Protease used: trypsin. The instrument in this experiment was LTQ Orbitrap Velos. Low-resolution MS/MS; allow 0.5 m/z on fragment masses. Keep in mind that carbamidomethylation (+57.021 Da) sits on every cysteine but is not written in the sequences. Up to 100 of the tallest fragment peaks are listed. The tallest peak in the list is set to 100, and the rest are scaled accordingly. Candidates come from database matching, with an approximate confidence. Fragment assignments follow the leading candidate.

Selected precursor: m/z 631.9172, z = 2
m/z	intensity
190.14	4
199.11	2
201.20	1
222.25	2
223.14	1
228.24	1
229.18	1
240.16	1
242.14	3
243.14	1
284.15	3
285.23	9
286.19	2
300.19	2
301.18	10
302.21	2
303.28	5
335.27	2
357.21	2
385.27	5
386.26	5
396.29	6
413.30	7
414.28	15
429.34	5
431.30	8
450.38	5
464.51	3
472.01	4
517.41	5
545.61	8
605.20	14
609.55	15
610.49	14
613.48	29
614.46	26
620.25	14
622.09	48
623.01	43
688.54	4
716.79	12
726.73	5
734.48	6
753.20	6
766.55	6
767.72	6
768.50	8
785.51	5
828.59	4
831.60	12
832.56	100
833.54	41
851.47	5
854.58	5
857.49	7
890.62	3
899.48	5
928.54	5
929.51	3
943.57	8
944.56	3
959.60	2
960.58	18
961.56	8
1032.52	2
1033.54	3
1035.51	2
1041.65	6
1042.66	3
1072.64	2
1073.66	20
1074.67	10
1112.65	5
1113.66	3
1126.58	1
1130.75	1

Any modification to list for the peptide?
Yes, it carries a SILAC label on K2 and a SILAC label on K12.

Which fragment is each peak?
y2 (222.25) | y3 (335.27) | y8 (832.56) | y9 (960.58) | y10 (1073.66) | b2 (190.14) | b3 (303.28) | b4 (431.30) | b9 (928.54) | b10 (1041.65) | b11 (1112.65) | y9-NH3 (943.57) | b3-H2O (285.23) | b4-H2O (413.30) | b4-NH3 (414.28) | b6-H2O (609.55) | y8 13C (833.54) | b9 13C (929.51) | y9-NH3 13C (944.56) | y9 13C (961.56) | b10 13C (1042.66) | y10 13C (1074.67) | b11 13C (1113.66)

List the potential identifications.
GK(+4)LQPVSTILAK(+4)
Conf.: 0.99

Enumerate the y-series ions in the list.
y2, y3, y8, y9 and y10.